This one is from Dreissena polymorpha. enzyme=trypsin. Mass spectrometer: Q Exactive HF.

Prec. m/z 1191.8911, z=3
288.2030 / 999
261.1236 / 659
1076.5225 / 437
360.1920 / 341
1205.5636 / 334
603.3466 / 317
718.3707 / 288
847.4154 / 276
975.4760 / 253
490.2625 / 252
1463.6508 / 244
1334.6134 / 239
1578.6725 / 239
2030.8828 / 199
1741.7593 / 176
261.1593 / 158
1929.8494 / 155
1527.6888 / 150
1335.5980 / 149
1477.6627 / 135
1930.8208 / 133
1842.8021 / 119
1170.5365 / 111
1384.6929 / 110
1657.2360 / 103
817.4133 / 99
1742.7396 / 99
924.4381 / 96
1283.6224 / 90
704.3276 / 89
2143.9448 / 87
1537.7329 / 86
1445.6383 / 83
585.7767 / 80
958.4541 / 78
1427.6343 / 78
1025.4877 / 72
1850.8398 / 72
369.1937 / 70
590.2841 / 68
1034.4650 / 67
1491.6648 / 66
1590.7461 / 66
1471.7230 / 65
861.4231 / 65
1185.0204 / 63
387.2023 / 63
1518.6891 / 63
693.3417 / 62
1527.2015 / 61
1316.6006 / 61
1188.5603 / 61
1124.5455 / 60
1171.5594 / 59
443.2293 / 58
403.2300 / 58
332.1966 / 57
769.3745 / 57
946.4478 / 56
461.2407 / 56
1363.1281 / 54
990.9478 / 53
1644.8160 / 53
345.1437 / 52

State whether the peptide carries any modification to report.
The answer is no.

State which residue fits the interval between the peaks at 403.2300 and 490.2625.
Measured gap 87.0325 versus residue mass 87.0320: a match to serine (S).

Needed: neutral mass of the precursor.
Evaluating 3 × (m/z − 1.00728) gives 3572.651 Da.

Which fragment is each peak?
261.12 is internal PY, 261.16 is b(2), 288.20 is y(2), 345.14 is internal TEN, 360.19 is internal PYV, 403.23 is y(3), 461.24 is internal PYVT, 490.26 is y(4), 590.28 is internal PYVTE, 603.35 is y(5), 704.33 is internal PYVTEN, 718.37 is y(6), 847.42 is y(7), 958.45 is y(8)-NH3, 975.48 is y(8), 1076.52 is y(9), 1188.56 is y(10)-NH3, 1205.56 is y(10), 1316.60 is y(11)-H2O, 1334.61 is y(11), 1445.64 is y(12)-H2O, 1463.65 is y(12), 1477.66 is y(25)++, 1518.69 is y(26)-NH3++, 1527.20 is y(26)++, 1578.67 is y(13), 1644.82 is b(14), 1657.24 is y(28)++, 1741.76 is y(14), 1842.80 is y(15), 1929.85 is y(16), 2030.88 is y(17), 2143.94 is y(18)

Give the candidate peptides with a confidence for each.
- LFPYVTENIESHLTSTYDEEETQEDISDLR (90%)

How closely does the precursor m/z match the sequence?
theoretical_mz=1191.8846; error=+5.5 ppm.

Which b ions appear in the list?
b2 and b14.

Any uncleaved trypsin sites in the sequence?
Count: 0.